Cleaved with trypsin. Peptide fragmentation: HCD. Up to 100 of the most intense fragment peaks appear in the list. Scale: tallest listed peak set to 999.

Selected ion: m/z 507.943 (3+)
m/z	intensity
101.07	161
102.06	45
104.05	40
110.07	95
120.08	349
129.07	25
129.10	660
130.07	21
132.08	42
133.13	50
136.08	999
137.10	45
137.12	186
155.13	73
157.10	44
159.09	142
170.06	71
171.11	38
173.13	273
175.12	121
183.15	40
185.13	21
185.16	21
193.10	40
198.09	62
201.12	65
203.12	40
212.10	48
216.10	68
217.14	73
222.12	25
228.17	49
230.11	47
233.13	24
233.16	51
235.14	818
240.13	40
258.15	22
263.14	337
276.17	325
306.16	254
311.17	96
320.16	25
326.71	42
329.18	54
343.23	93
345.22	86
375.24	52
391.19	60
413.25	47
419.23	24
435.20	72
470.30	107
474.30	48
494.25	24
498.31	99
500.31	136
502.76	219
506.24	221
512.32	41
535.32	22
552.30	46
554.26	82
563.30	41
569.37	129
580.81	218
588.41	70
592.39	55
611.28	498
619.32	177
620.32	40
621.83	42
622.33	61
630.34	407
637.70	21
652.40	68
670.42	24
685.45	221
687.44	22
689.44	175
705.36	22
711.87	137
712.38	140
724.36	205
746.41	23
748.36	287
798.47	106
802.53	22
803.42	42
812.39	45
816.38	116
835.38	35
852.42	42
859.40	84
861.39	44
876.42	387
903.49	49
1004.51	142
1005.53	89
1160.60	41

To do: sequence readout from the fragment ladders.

Taking the precursor at m/z 507.943 with its charge of 3+, we get a neutral mass of 1520.807 Da.

Beginning at water plus a proton (19.018), read the y ions from the C-terminus:
y1 175.12: +156.10 = R
y2 306.16: +131.04 = M
y3 435.20: +129.04 = E
y4 506.24: +71.04 = A
y5 619.32: +113.08 = L/I
y6 748.36: +129.04 = E
y7 876.42: +128.06 = Q
y8 1004.51: +128.09 = K
y? 1160.60: +156.09 = a gap consistent with R, or G + V
Last y ion to MH+: 361.21 = a gap (residues unknown)

b fragments, read from the N-terminus, starting with one proton (1.007):
b2 263.14: +262.13 = a gap consistent with V + Y
b? 419.23: +156.09 = a gap consistent with R, or G + V
b? 903.49: +484.26 = a gap (residues unknown)

The complement of y 1160.60 lies 99.08 from b 263.14: V
The complement of y 1160.60 lies 57.01 from b 419.23: G
The complement of y 1004.51 lies 99.08 from b 419.23: V

From these steps alone: (262.13 Da)VGVKQELAEMR. Any L could be I.

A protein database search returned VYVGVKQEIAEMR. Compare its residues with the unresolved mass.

262.13: VY, 262.132 by calculation
Whole peptide: calculated 1520.802 Da, measured 1520.807.

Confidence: 99%
Matched peaks: 175.12 is y1; 306.16 is y2; 435.20 is y3; 506.24 is y4; 619.32 is y5; 748.36 is y6; 876.42 is y7; 1004.51 is y8; 502.76 is y8^2; 552.30 is y9^2; 1160.60 is y10; 580.81 is y10^2; 630.34 is y11^2; 711.87 is y12^2; 263.14 is b2; 419.23 is b4; 903.49 is b8; 859.40 is y7-NH3; 494.25 is y8-NH3^2; 621.83 is y11-NH3^2; 235.14 is a2; 129.10 is int. VG-CO; 157.10 is int. VG; 185.13 is int. IA; 228.17 is int. VK; 320.16 is int. YVG; 413.25 is int. GVKQ; 101.07 is imm(Q); 102.06 is imm(E); 104.05 is imm(M); 136.08 is imm(Y); 622.33 is y11-NH3^2 iso1; 712.38 is y12^2 iso1